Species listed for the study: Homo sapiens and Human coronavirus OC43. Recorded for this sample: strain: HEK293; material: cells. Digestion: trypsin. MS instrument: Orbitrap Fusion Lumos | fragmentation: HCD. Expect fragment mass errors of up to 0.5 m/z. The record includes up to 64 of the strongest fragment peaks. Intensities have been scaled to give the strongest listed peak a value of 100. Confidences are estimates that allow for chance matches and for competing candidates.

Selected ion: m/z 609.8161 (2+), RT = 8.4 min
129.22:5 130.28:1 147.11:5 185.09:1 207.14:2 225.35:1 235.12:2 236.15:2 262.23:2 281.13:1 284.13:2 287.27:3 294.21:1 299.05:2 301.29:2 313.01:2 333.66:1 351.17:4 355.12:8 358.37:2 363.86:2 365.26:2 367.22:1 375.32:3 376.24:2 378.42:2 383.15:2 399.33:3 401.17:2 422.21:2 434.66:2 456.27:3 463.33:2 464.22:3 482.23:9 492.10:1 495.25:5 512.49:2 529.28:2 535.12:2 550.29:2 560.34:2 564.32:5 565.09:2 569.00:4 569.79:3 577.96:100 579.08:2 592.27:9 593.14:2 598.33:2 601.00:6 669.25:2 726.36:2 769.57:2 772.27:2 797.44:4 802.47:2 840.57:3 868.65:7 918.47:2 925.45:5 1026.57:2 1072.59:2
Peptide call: LRGEAAAGAAGM(+15.99)K
Certainty: 99%
Mods: oxidation on M12 | Calculated monoisotopic mass: 1217.6187 Da | Precursor error: -0.8 ppm | Intensity explained: 15% | Taxon: Homo sapiens | Neutral mass: 1217.618 Da | Order not shown by the fragments: L1-E4, A5-G8
Peak assignments:
129.22 5 unknown
130.28 1 unknown
147.11 5 y1
185.09 1 unknown
207.14 2 unknown
225.35 1 unknown
235.12 2 unknown
236.15 2 unknown
262.23 2 unknown
281.13 1 unknown
284.13 2 unknown
287.27 3 unknown
294.21 1 unknown
299.05 2 unknown
301.29 2 unknown
313.01 2 unknown
333.66 1 unknown
351.17 4 y3
355.12 8 b8-NH3 2+ or b8-H2O 2+
358.37 2 unknown
363.86 2 unknown
365.26 2 unknown
367.22 1 unknown
375.32 3 unknown
376.24 2 unknown
378.42 2 unknown
383.15 2 unknown
399.33 3 unknown
401.17 2 unknown
422.21 2 y4
434.66 2 unknown
456.27 3 b4
463.33 2 unknown
464.22 3 unknown
482.23 9 unknown
492.10 1 unknown
495.25 5 unknown
512.49 2 unknown
529.28 2 unknown
535.12 2 unknown
550.29 2 unknown
560.34 2 unknown
564.32 5 unknown
565.09 2 unknown
569.00 4 unknown
569.79 3 unknown
577.96 100 unknown
579.08 2 unknown
592.27 9 unknown
593.14 2 unknown
598.33 2 unknown
601.00 6 p-H2O 2+
669.25 2 unknown
726.36 2 b8
769.57 2 unknown
772.27 2 unknown
797.44 4 b9
802.47 2 unknown
840.57 3 a10
868.65 7 unknown
918.47 2 unknown
925.45 5 b11
1026.57 2 unknown
1072.59 2 unknown